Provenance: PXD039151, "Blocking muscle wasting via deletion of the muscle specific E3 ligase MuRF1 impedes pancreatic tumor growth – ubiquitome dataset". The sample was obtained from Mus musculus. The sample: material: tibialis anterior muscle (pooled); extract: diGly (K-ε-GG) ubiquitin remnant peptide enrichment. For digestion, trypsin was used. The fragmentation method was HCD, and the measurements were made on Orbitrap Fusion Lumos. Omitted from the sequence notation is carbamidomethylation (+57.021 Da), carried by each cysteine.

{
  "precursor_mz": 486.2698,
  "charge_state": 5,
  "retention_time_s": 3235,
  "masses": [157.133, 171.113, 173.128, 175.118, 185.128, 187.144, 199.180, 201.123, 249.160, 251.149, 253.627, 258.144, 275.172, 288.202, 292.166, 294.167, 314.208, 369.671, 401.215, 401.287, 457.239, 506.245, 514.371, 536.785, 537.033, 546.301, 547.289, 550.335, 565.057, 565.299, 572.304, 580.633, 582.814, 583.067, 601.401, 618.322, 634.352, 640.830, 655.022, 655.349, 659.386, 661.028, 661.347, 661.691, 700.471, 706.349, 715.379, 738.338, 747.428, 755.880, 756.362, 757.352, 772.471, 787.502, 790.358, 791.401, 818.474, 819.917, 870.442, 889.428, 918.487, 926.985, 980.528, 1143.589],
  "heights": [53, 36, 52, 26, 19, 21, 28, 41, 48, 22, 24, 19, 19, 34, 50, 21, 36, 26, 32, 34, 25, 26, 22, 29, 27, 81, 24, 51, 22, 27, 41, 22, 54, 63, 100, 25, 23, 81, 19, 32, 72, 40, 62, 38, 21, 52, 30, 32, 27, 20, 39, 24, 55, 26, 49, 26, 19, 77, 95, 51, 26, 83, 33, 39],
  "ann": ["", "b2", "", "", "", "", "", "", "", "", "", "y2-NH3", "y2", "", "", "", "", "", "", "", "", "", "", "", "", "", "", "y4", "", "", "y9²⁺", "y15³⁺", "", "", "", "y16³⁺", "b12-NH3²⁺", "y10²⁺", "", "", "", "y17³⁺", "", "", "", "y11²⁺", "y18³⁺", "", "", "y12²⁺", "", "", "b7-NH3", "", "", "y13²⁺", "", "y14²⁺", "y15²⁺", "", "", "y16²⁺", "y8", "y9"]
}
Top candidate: VAIYKLTGAVMHYGNMKFKQK [fairly confident, 90%]
PTMs: none; Calculated monoisotopic mass: 2426.2967 Da; Precursor error: +6.6 ppm; Explained intensity: 35%; Backbone bonds with an ion: 14 of 20; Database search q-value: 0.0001; Protein match: Myosin-4 (Myh4, Q5SX39); Species: Mus musculus